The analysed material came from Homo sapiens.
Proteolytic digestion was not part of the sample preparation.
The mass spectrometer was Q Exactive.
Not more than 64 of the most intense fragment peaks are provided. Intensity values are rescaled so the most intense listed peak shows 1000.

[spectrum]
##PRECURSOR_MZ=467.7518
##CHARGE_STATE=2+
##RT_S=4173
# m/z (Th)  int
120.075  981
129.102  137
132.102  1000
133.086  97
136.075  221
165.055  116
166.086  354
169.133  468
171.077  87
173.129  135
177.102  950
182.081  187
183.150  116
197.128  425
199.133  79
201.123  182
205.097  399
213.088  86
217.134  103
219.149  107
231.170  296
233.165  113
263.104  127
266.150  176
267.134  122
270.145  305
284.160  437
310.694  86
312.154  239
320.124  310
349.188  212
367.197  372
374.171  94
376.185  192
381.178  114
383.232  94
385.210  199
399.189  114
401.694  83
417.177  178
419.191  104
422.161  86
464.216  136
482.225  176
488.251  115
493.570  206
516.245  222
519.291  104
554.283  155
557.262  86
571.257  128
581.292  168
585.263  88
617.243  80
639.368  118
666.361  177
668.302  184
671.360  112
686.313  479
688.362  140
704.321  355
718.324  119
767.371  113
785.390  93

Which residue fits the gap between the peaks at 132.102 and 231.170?
That is a gap of 99.068, so it matches valine (V) (residue mass 99.068).

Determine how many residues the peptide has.
The peptide is 9 residues long.

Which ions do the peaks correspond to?
132.102  y1
177.102  a2
205.097  b2
231.170  y2
266.150  int PVS-H2O
284.160  int PVS
312.154  int DPV
320.124  b3
385.210  int PVST
399.189  int DPVS
417.177  b4
488.251  a5
516.245  b5
585.263  b6-H2O
686.313  b7-H2O
704.321  b7

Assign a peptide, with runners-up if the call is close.
GFDPVSTVL (0.99)

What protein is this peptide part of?
Syntaxin-binding protein 3 (STXBP3, O00186), residues 241 to 249.